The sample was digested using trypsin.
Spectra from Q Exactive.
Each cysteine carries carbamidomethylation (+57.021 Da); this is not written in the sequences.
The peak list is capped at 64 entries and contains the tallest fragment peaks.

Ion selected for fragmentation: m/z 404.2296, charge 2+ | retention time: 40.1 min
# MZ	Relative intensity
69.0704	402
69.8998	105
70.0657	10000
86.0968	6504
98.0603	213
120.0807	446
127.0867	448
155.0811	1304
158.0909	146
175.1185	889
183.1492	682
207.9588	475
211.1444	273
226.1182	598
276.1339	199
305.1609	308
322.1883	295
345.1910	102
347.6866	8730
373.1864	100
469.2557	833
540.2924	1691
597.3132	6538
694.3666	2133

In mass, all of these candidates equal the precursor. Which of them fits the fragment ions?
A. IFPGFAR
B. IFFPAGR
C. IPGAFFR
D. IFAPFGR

C, namely IPGAFFR.

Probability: 0.99
Labelled peaks: [(70.07, "P immonium"), (86.10, "L/I immonium"), (120.08, "F immonium"), (127.09, "int PG-CO"), (155.08, "int PG"), (158.09, "y1-NH3"), (175.12, "y1"), (183.15, "a2"), (211.14, "b2"), (226.12, "int PGA"), (276.13, "int GAF"), (305.16, "y2-NH3"), (322.19, "y2"), (347.69, "y6++"), (373.19, "int PGAF"), (469.26, "y3"), (540.29, "y4"), (597.31, "y5"), (694.37, "y6")]